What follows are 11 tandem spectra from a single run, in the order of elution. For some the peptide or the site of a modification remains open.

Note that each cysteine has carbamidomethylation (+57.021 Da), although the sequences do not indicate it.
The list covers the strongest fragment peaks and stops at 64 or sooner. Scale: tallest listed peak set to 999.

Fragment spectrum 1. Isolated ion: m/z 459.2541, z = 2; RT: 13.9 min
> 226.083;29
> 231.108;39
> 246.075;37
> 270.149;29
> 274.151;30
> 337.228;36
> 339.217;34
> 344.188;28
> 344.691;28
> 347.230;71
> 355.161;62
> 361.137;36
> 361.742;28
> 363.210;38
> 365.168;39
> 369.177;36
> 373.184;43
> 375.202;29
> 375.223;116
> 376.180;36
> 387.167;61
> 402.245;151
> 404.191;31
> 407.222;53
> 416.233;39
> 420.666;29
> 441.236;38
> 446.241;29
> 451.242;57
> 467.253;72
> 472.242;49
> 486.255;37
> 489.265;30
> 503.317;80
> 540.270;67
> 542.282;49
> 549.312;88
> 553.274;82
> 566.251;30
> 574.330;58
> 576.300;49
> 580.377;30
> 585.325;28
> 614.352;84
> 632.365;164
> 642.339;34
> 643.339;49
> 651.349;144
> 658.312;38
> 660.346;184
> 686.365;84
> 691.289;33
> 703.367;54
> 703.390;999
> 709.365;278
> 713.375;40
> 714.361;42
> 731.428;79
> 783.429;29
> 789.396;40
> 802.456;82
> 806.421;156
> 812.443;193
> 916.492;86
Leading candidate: unknown

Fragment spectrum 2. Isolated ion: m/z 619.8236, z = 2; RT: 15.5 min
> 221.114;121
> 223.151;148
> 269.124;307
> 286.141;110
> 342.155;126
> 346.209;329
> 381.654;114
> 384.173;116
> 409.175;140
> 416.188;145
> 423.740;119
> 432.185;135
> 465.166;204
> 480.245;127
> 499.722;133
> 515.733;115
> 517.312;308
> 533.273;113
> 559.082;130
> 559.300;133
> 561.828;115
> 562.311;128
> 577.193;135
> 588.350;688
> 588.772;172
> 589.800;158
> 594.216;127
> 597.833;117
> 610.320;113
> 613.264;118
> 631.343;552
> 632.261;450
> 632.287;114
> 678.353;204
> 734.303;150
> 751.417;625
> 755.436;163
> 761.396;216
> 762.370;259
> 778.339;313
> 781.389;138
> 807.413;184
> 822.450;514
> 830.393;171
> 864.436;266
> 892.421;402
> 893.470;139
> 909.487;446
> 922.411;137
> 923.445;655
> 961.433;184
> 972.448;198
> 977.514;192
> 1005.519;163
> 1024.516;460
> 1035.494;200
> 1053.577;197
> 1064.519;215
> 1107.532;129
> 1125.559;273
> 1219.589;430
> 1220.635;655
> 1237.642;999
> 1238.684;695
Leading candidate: ITDSAYAQITR
Conf.: 0.99
Also possible: none in contention
Peak assignments: 517.312 (y4); 588.350 (y5); 751.417 (y6); 822.450 (y7); 909.487 (y8); 1024.516 (y9); 1064.519 (b10); 1107.532 (y10-18); 1125.559 (y10)

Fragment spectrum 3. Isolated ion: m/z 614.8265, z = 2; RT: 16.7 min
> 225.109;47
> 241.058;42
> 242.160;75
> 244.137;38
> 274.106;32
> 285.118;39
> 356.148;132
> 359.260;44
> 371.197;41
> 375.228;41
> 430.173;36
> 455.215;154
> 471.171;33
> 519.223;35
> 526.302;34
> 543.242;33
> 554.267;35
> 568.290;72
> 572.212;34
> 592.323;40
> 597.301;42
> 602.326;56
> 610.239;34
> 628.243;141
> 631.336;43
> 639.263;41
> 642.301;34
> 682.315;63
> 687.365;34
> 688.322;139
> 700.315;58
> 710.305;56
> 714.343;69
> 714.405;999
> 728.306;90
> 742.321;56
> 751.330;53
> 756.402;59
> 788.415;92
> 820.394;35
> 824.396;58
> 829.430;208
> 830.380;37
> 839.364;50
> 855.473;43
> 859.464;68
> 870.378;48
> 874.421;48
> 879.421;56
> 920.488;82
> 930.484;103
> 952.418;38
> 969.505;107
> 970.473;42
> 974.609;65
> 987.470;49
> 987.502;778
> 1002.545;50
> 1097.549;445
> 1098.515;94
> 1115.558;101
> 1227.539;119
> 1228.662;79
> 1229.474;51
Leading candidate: LQGTDPEEVIK
Conf.: 0.95
Also possible: none in contention
Peak assignments: 274.106 (int. GTD); 356.148 (int. PEE); 359.260 (y3); 455.215 (int. PEEV); 471.171 (int. DPEE); 714.405 (y6); 829.430 (y7); 870.378 (b8); 930.484 (y8); 952.418 (b9-17); 970.473 (y9-17); 987.502 (y9); 1097.549 (y10-18); 1098.515 (y10-17); 1115.558 (y10)

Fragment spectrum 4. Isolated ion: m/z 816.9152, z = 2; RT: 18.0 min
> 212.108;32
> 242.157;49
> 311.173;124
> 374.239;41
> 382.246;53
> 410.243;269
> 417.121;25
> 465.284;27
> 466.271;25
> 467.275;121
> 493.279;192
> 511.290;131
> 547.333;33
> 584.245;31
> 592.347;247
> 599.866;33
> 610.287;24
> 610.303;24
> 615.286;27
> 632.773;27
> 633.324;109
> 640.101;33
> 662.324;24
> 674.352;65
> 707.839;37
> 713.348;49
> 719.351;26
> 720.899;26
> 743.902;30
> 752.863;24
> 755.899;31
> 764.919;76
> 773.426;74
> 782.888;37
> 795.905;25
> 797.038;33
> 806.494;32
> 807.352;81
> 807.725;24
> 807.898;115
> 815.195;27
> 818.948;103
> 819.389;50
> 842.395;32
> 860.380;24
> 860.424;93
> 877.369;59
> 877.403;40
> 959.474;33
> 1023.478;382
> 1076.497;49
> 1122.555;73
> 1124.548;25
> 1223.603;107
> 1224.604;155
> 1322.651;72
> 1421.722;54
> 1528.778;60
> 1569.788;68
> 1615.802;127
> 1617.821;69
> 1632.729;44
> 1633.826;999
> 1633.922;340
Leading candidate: unassigned

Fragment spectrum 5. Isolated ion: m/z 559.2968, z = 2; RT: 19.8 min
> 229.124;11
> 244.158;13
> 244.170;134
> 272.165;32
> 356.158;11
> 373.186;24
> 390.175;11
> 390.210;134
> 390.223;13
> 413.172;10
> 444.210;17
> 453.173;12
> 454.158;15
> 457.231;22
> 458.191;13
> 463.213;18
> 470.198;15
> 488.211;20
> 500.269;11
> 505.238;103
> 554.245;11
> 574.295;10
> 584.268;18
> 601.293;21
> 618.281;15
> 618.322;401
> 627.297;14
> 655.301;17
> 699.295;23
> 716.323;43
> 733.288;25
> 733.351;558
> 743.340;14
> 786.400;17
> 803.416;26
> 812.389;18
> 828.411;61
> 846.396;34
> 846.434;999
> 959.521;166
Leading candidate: unidentified

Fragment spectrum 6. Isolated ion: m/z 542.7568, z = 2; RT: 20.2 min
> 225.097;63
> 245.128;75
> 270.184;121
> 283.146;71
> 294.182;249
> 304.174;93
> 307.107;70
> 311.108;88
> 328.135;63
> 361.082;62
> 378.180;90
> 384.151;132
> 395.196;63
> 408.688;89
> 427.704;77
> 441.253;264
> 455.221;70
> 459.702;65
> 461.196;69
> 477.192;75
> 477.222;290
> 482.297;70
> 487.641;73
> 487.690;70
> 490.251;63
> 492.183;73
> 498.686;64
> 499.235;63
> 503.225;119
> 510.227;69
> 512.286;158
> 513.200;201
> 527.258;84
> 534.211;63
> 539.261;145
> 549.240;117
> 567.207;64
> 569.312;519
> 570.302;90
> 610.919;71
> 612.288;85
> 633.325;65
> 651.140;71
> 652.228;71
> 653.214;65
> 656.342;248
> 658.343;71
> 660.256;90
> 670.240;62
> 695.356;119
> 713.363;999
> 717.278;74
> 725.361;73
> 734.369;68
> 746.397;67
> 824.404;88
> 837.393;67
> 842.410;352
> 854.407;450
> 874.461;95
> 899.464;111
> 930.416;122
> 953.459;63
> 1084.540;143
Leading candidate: unidentified

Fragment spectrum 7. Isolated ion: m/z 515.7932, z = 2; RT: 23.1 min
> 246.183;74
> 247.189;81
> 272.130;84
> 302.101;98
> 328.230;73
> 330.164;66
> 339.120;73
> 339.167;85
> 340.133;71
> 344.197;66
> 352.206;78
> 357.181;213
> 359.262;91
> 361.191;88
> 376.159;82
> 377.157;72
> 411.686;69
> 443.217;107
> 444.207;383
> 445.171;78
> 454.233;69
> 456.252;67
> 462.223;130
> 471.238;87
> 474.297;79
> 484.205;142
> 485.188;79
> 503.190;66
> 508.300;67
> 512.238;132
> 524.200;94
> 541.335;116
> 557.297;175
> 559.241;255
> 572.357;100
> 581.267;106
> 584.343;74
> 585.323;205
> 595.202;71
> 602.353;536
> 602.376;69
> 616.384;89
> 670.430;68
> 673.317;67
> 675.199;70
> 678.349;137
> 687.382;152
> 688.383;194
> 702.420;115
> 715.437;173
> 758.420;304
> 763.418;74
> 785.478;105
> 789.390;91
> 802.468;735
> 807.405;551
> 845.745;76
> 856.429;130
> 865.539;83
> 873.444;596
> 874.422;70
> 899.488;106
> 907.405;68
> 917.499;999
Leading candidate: IDSLQDLVK
Conf.: 0.99
Also possible: none in contention
Peak assignments: 246.183 (y2); 357.181 (int. LQD); 359.262 (y3); 474.297 (y4); 557.297 (b5); 584.343 (y5-18); 585.323 (y5-17); 602.353 (y5); 715.437 (y6); 802.468 (y7); 899.488 (y8-18); 917.499 (y8)

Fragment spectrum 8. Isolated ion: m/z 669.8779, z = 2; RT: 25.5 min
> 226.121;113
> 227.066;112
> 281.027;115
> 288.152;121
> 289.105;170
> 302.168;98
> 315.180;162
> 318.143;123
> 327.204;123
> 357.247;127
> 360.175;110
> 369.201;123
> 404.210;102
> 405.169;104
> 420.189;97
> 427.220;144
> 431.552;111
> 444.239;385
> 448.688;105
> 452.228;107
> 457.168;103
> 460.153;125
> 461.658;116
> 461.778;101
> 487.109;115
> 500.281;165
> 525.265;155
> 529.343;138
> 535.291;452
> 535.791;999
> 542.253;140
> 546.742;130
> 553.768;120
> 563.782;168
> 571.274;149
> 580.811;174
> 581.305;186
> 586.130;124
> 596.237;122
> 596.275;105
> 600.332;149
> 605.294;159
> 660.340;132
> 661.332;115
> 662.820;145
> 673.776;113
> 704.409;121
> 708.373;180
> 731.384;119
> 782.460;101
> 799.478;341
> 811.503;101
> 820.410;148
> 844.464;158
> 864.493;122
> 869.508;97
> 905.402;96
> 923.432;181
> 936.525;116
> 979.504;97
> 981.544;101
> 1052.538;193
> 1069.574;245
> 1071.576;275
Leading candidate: GLVPQLMGVAPEK
Conf.: 0.80
Also possible: none in contention
Peak assignments: 427.220 (y4-17); 444.239 (y4); 535.291 (y10^2); 600.332 (y6); 731.384 (y7); 844.464 (y8); 1052.538 (y10-17); 1069.574 (y10)

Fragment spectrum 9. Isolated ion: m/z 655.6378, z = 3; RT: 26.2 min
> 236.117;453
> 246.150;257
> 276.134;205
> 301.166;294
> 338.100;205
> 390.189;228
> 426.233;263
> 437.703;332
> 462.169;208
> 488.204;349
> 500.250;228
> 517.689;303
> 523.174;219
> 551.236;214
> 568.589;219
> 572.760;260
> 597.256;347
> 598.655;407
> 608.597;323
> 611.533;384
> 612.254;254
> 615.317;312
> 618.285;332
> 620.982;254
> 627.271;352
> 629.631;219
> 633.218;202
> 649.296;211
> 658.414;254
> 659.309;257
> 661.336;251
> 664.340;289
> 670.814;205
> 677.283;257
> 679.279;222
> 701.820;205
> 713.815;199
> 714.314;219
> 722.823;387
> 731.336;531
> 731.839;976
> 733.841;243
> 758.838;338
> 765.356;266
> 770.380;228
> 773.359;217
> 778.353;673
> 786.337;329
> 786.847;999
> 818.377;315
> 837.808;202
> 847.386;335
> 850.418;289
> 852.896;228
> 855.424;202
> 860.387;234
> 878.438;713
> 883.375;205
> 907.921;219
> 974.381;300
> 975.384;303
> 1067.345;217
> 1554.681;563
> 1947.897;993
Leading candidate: no peptide assigned

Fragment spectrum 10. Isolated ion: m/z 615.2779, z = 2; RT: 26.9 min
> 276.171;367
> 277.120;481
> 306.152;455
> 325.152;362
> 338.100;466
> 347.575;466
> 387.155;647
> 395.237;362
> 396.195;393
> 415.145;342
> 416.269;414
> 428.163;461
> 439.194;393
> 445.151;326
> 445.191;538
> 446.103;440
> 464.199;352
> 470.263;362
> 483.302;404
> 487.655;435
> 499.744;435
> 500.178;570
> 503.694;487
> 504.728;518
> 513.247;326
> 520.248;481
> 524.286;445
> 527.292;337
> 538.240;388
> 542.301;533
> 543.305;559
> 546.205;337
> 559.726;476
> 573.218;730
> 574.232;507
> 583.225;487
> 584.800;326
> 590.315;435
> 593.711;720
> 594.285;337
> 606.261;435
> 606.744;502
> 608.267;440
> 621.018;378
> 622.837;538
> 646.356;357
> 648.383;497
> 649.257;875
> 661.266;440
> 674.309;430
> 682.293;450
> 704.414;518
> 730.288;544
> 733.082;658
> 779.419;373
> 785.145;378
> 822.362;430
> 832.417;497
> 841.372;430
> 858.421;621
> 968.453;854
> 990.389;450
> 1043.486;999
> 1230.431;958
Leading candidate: no confident match

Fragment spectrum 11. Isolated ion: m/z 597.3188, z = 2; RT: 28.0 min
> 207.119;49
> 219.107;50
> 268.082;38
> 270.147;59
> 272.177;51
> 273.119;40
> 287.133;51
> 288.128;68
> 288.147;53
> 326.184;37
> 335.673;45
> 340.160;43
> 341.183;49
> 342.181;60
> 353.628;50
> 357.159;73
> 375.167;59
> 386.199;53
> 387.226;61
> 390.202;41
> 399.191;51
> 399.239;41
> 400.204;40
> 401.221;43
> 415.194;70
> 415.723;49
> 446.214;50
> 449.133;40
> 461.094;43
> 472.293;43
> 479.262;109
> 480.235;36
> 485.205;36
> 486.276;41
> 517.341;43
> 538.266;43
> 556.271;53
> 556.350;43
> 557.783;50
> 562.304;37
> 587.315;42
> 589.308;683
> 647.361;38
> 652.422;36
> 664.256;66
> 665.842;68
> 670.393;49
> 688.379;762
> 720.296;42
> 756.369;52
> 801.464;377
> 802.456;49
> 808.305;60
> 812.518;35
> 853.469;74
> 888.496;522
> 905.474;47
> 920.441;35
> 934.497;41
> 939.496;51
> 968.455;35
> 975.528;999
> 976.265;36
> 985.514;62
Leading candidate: AFSSLVWLDR
Conf.: 0.95
Also possible: none in contention
Peak assignments: 273.119 (y2-17); 375.167 (b4-18); 387.226 (int. SSLV); 399.239 (int. LVW); 479.262 (y8-18^2); 587.315 (b6-18); 589.308 (y4); 688.379 (y5); 801.464 (y6); 888.496 (y7); 975.528 (y8)

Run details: The proteins were cleaved with trypsin. MS used: timsTOF Pro.